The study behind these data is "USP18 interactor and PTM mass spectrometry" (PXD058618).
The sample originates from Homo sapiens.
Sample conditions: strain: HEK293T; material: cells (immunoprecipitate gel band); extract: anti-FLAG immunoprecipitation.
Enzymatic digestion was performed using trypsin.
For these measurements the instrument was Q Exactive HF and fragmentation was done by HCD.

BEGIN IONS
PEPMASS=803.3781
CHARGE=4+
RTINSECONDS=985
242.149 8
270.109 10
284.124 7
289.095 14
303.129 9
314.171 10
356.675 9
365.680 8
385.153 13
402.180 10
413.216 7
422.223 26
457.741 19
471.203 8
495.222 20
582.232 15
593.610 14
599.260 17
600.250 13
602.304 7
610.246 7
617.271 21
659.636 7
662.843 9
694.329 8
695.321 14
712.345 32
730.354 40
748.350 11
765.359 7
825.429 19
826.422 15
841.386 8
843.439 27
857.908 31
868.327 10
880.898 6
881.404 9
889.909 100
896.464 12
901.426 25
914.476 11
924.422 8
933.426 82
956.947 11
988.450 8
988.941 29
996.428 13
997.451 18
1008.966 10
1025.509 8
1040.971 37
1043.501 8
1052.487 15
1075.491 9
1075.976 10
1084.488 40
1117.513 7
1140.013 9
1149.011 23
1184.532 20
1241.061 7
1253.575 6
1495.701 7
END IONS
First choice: QIC(+57.02)QSILAESSQSPADLEEKKEEDSNM(+15.99)K
Match probability: 99%
Modified residues: carbamidomethylation on C3 and oxidation on M27
Monoisotopic mass: 3209.4704 Da
Precursor error: +4.0 ppm
Matched intensity: 83%
Backbone bonds with an ion: 18 of 27
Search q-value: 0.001
Source protein: Ubl carboxyl-terminal hydrolase 18 (USP18, Q9UMW8)
Taxon: Homo sapiens
Fragment matches: [(495.222, "y4"), (610.246, "y5 +D"), (868.327, "y7 +EE"), (996.428, "y8 +K"), (1253.575, "y10 +EK"), (1495.701, "y12 +LE"), (748.350, "y12++"), (841.386, "y14++ +AD"), (889.909, "y15++ +P"), (593.610, "y15+++"), (933.426, "y16++ +S"), (997.451, "y17++ +Q"), (1040.971, "y18++ +S"), (1084.488, "y19++ +S"), (1149.011, "y20++ +E"), (1184.532, "y21++ +A"), (1241.061, "y22++ +L"), (242.149, "b2 +QI"), (402.180, "b3 +C(+57.02)"), (617.271, "b5 +QS"), (730.354, "b6 +I"), (843.439, "b7 +L"), (914.476, "b8 +A"), (857.908, "y15-CH4SO++"), (880.898, "y15-H2O++"), (881.404, "y15-NH3++"), (901.426, "y16-CH4SO++"), (924.422, "y16-H2O++"), (988.450, "y17-H2O++"), (988.941, "y17-NH3++"), (1008.966, "y18-CH4SO++"), (1052.487, "y19-CH4SO++"), (1075.491, "y19-H2O++"), (1075.976, "y19-NH3++"), (1140.013, "y20-H2O++"), (385.153, "b3-NH3"), (599.260, "b5-H2O"), (600.250, "b5-NH3"), (712.345, "b6-H2O"), (825.429, "b7-H2O"), (826.422, "b7-NH3"), (896.464, "b8-H2O"), (1025.509, "b9-H2O"), (284.124, "int. PAD"), (289.095, "int. C(+57.02)Q"), (303.129, "int. SSQ"), (314.171, "int. LAE")]